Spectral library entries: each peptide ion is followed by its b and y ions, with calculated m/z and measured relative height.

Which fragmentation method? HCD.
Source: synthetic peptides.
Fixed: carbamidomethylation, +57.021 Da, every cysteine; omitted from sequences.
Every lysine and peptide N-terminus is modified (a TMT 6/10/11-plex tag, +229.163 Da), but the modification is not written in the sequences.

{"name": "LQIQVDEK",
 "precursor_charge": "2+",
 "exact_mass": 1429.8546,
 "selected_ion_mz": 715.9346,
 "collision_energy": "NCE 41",
 "ms2": [[343.25, 70, "b(1)"], [376.28, 32, "y(1)"], [471.31, 100, "b(2)"], [505.32, 60, "y(2)"], [584.40, 30, "b(3)"], [620.35, 26, "y(3)"], [712.46, 37, "b(4)"], [719.41, 17, "y(4)"], [811.52, 8, "b(5)"], [847.47, 15, "y(5)"], [926.55, 17, "b(6)"], [960.56, 10, "y(6)"], [1055.59, 4, "b(7)"], [1088.61, 5, "y(7)"]]}

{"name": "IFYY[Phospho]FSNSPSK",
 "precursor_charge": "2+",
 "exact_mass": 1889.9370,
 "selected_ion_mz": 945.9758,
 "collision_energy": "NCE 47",
 "ms2": [[343.25, 100, "b(1)"], [376.28, 38, "y(1)"], [463.31, 11, "y(2)"], [490.32, 64, "b(2)"], [560.36, 39, "y(3)"], [647.39, 13, "y(4)"], [653.39, 31, "b(3)"], [761.44, 2, "y(5)"], [848.47, 3, "y(6)"], [896.42, 7, "b(4)"], [995.54, 2, "y(7)"], [1043.48, 1, "b(5)"]]}

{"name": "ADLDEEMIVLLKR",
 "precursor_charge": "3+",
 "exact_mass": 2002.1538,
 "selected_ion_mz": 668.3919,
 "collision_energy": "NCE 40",
 "ms2": [[175.12, 50, "y(1)"], [266.69, 3, "y(2)^2"], [301.21, 16, "b(1)"], [323.23, 4, "y(3)^2"], [379.78, 5, "y(4)^2"], [416.23, 52, "b(2)"], [429.31, 8, "y(5)^2"], [485.85, 6, "y(6)^2"], [529.32, 13, "b(3)"], [532.38, 8, "y(2)"], [551.37, 20, "y(7)^2"], [615.89, 10, "y(8)^2"], [644.35, 64, "b(4)"], [645.46, 13, "y(3)"], [680.42, 27, "y(9)^2"], [737.93, 8, "y(10)^2"], [758.54, 27, "y(4)"], [773.39, 47, "b(5)"], [794.47, 21, "y(11)^2"], [851.98, 12, "y(12)^2"], [857.61, 33, "y(5)"], [902.43, 100, "b(6)"], [915.03, 17, "b(12)^2"], [970.70, 19, "y(6)"], [1033.47, 67, "b(7)"], [1101.74, 14, "y(7)"], [1146.56, 24, "b(8)"], [1230.78, 10, "y(8)"], [1245.62, 12, "b(9)"], [1358.71, 5, "b(10)"], [1359.82, 7, "y(9)"], [1471.79, 1, "b(11)"], [1474.85, 8, "y(10)"], [1587.93, 1, "y(11)"], [1702.96, 2, "y(12)"]]}

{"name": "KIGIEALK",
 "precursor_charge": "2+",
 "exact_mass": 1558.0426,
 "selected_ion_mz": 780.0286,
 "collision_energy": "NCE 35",
 "ms2": [[376.28, 58, "y(1)"], [435.81, 2, "b(4)^2"], [489.36, 21, "y(2)"], [500.33, 14, "b(5)^2"], [535.85, 8, "b(6)^2"], [560.40, 30, "y(3)"], [587.43, 100, "b(1)"], [592.39, 2, "b(7)^2"], [689.44, 17, "y(4)"], [700.51, 25, "b(2)"], [757.53, 30, "b(3)"], [802.52, 6, "y(5)"], [859.55, 34, "y(6)"], [870.62, 23, "b(4)"], [972.63, 32, "y(7)"], [999.66, 46, "b(5)"], [1070.70, 27, "b(6)"], [1183.78, 18, "b(7)"]]}

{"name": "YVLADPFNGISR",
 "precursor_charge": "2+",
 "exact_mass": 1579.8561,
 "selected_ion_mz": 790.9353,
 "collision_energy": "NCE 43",
 "ms2": [[175.12, 18, "y(1)"], [262.15, 6, "y(2)"], [375.24, 2, "y(3)"], [393.23, 52, "b(1)"], [432.26, 5, "y(4)"], [492.30, 30, "b(2)"], [546.30, 3, "y(5)"], [605.39, 17, "b(3)"], [676.42, 8, "b(4)"], [790.42, 100, "y(7)"], [791.45, 55, "b(5)"], [976.48, 1, "y(9)"], [1089.57, 2, "y(10)"], [1188.64, 2, "y(11)"]]}